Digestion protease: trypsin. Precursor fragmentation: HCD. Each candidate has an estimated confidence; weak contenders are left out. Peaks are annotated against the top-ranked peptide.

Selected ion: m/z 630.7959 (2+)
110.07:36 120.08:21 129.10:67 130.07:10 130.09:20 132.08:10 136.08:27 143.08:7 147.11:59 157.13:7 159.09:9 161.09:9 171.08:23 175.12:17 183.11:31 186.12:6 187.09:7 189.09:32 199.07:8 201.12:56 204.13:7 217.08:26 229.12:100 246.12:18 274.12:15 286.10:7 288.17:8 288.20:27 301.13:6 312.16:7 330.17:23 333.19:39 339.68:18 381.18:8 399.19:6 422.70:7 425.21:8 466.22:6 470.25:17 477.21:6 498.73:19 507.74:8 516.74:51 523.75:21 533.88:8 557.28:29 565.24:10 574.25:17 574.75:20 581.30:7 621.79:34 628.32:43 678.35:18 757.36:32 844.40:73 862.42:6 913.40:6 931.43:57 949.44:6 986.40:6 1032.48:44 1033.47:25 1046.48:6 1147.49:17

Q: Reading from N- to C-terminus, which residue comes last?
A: Lysine (K).

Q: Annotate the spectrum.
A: 147.11 = y1, 333.19 = y2, 470.25 = y3, 557.28 = y4, 628.32 = y5, 757.36 = y6, 844.40 = y7, 422.70 = y7^2, 931.43 = y8, 466.22 = y8^2, 1032.48 = y9, 516.74 = y9^2, 574.25 = y10^2, 229.12 = b2, 330.17 = b3, 129.10 = y1-H2O, 130.09 = y1-NH3, 507.74 = y9-H2O^2, 565.24 = y10-H2O^2, 312.16 = b3-H2O, 399.19 = b4-H2O, 201.12 = a2, 621.79 = precursor-H2O^2, 161.09 = internal-TS-CO, 171.08 = internal-TS-H2O, 189.09 = internal-TS, 199.07 = internal-DT-H2O, 217.08 = internal-DT, 110.07 = imm H, 159.09 = imm W, 574.75 = y10^2 13C

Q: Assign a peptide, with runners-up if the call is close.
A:
- LDTSSEASHWK	99%

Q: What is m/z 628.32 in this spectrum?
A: The ion at m/z 628.32 is y5, corresponding to the last 5 residues (ASHWK), charge 1+.

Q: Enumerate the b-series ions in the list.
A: b2 and b3.

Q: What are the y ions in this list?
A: y1, y2, y3, y4, y5, y6, y7, y8, y9 and y10.

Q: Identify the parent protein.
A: Protein arginine N-methyltransferase 9 (PRMT9, Q6P2P2), residues 800 to 810.